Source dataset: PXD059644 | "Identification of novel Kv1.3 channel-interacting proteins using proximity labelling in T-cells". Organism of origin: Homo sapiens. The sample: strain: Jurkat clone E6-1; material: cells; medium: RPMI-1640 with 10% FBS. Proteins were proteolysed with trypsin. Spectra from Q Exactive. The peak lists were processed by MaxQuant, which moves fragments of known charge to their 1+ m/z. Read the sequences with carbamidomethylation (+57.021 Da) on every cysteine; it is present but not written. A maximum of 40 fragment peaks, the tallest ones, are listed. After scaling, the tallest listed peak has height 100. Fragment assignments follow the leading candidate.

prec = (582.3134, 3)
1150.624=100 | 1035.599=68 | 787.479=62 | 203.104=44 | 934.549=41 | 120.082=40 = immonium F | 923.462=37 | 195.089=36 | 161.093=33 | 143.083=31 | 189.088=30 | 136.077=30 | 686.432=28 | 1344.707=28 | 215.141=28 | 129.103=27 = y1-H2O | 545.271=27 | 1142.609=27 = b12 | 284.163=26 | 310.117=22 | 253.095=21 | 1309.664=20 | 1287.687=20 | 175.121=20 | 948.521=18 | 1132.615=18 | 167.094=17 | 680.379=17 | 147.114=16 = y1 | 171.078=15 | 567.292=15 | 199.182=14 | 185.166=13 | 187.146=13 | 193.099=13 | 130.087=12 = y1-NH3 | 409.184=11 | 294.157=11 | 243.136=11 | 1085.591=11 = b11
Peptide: QGAFLVNAARGGLVDEK
Reliability: 60%